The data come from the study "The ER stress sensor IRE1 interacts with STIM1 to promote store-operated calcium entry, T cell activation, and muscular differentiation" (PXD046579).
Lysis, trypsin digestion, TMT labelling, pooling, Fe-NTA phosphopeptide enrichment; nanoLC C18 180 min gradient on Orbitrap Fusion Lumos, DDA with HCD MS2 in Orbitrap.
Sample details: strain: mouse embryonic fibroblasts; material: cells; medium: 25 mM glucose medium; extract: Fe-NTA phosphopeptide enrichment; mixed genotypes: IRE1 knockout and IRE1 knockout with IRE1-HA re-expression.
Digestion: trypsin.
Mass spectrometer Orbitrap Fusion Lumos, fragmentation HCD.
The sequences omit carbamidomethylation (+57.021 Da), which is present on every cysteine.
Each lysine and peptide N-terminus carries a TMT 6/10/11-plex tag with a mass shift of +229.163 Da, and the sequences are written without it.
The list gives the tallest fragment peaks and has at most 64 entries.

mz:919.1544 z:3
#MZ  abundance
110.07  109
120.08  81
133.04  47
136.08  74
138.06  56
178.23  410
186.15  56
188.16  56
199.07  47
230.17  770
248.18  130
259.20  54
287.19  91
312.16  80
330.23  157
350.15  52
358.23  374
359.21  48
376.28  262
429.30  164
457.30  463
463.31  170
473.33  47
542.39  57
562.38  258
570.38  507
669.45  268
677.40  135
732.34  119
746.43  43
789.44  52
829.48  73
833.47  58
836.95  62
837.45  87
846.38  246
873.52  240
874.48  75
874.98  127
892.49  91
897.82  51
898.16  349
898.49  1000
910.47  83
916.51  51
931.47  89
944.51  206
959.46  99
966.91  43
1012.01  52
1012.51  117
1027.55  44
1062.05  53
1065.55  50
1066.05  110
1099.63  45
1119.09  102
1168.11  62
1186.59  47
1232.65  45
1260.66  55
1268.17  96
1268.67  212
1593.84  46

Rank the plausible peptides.
GAVLVCDM[Oxidation]SSNFLSRPVDVSK (confidence 0.99)

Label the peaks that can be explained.
120.08 imm. F, 133.04 imm. C(cam), 230.17 intact tag, 259.20 a1, 287.19 b1, 312.16 PVD internal, 330.23 a2, 358.23 b2, 376.28 y1, 429.30 a3, 457.30 b3, 463.31 y2, 542.39 a4, 562.38 y3, 570.38 b4, 669.45 b5, 677.40 y4, 789.44 y12 2+, 829.48 b6, 873.52 y6, 897.82 precursor-CH4SO 3+, 916.51 a7, 944.51 b7, 1027.55 b8-CH4SO, 1099.63 y8-NH3

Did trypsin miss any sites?
Missed sites: 0.